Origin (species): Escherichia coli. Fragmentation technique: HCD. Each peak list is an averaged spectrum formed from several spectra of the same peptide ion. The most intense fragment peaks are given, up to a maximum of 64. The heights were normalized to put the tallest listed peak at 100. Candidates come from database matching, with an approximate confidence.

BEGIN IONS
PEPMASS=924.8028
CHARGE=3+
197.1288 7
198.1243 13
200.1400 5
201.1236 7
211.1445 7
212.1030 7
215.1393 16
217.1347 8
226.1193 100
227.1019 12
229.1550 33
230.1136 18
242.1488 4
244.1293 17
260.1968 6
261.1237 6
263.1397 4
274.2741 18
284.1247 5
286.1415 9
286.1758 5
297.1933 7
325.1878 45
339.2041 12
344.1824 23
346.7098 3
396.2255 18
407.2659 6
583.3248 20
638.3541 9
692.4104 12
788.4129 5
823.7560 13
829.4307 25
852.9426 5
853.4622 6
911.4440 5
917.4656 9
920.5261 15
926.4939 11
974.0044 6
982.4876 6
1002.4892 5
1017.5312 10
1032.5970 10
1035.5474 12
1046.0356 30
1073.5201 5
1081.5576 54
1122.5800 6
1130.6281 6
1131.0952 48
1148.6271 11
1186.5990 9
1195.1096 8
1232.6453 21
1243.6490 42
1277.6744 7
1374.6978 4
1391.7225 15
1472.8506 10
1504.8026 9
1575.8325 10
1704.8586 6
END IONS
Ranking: {"E(co2)IPQVAGSLEEALNELDLDREFLK": "99%"}
PTMs: carboxylation on E1
Chemical formula: C121H194N30O44
Cleavages seen: 19 of 23
Protein match: Glutamine synthetase (glnA, P0A9C5)
Residues: 407-430
Order not shown by the fragments: E1-I2, L18-D19, R20-E21, L23-K24
Fragment ions: 260.20 is y2; 407.27 is y3; 692.41 is y5; 346.71 is y5++; 920.53 is y7; 1035.55 is y8; 1148.63 is y9; 1277.67 is y10; 1391.72 is y11; 1504.80 is y12; 1575.83 is y13; 788.41 is y13++; 1704.86 is y14; 852.94 is y14++; 917.47 is y15++; 974.00 is y16++; 1017.53 is y17++; 1046.04 is y18++; 1081.56 is y19++; 1131.10 is y20++; 1195.11 is y21++; 1243.65 is y22++; 829.43 is y22+++; 1130.63 is y9-H2O; 1374.70 is y11-NH3; 1122.58 is y20-NH3++; 1186.60 is y21-NH3++; 325.19 is internal PQV; 339.20 is internal IPQ; 396.23 is internal PQVA